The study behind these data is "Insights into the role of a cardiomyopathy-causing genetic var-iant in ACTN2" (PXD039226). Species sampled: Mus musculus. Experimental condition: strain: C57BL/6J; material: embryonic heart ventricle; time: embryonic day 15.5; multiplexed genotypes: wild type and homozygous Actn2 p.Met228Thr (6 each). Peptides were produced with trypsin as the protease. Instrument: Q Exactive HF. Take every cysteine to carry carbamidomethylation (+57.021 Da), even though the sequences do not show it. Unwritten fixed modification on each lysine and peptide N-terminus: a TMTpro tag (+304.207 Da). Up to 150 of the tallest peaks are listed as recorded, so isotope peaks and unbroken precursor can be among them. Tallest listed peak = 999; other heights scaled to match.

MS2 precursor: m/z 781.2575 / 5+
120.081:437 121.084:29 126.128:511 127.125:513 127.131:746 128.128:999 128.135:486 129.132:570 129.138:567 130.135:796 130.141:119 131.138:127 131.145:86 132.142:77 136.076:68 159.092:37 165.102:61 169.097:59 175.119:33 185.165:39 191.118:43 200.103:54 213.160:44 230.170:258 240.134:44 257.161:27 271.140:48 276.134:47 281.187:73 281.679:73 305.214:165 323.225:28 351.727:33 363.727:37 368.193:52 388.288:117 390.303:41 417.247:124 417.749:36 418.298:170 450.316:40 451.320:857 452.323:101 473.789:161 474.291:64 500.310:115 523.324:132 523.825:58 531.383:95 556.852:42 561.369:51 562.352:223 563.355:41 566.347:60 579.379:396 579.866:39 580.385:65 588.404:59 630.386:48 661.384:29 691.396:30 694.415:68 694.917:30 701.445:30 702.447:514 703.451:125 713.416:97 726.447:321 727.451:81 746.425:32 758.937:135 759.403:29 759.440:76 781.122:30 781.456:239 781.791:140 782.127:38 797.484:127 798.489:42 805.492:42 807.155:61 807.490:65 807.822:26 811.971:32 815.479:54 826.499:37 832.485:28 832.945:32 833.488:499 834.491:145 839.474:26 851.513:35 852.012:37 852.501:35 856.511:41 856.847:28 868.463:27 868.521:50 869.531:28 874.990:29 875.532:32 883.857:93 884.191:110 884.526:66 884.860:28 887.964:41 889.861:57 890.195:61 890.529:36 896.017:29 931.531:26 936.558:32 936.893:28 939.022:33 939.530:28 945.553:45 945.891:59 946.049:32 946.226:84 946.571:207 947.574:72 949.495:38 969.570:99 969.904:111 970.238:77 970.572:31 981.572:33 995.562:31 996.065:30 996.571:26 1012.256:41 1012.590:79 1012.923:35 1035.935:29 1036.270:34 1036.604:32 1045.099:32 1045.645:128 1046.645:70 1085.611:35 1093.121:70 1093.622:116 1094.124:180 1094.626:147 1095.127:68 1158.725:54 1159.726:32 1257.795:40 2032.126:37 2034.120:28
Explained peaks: y1 = 451.32 | y2 = 579.38 | y3 = 726.45 | y3 2+ = 363.73 | y4 = 797.48 | y5 = 868.52 | b1 = 418.30 | b2 = 531.38 | b3 = 588.40 | b4 = 702.45 | b5 = 833.49 | b6 = 946.57 | b7 = 1045.65 | b8 = 1158.73 | b9 = 1257.80 | b13 2+ = 851.51 | b15 2+ = 936.56 | b17 3+ = 807.16 | b19 3+ = 889.86 | b22 3+ = 969.57 | b23 3+ = 1012.26 | b24 3+ = 1035.94 | y2-H2O = 561.37 | y2-NH3 = 562.35 | y2-NH3 2+ = 281.68 | b5-H2O = 815.48 | a1 = 390.30 | a5 = 805.49 | int. PA = 169.10 | int. IV-CO = 185.17 | int. AQ = 200.10 | int. IV = 213.16 | int. PAA = 240.13 | int. AAQ = 271.14 | int. FQ = 276.13 | int. PAAQ = 368.19 | imm(F) = 120.08 | whole tag = 305.21 | reporter = 126.13 | reporter = 127.13 | reporter = 127.13 | reporter = 128.13 | reporter = 128.14 | reporter = 129.13 | reporter = 129.14 | reporter = 130.14 | reporter = 130.14 | reporter = 131.14 | reporter = 131.15 | reporter = 132.14 | imm(F) isotope = 121.08 | y1 isotope = 452.32 | y2-NH3 isotope = 563.36 | y2 isotope = 580.39 | b4 isotope = 703.45 | y3 isotope = 727.45 | y4 isotope = 798.49 | b17 3+ isotope = 807.49 | b17 3+ 2nd isotope = 807.82 | b5 isotope = 834.49 | b13 2+ isotope = 852.01 | y5 isotope = 869.53 | b19 3+ isotope = 890.20 | b19 3+ 2nd isotope = 890.53 | b6 isotope = 947.57 | b22 3+ isotope = 969.90 | b22 3+ 2nd isotope = 970.24 | b22 3+ 3rd isotope = 970.57 | b23 3+ isotope = 1012.59 | b23 3+ 2nd isotope = 1012.92 | b24 3+ isotope = 1036.27 | b24 3+ 2nd isotope = 1036.60 | b7 isotope = 1046.65 | b8 isotope = 1159.73
Proposed peptides:
1. LLGNMIVIVLGHHLGKDFTPAAQAAFQK, 0.99
Mods: only the fixed ones
Molecular formula: C162[13C]21H296N40[15N]6O44S
Monoisotopic mass: 3901.2586 Da
Mass error: -1.9 ppm
Matched intensity: 73%
Backbone bonds with an ion: 19 of 27
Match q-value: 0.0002
Neutral mass: 3901.251 Da
Order not fixed by the main ion series: L10-H13, L14-G15, K16-D17, F18-T19, P20-A22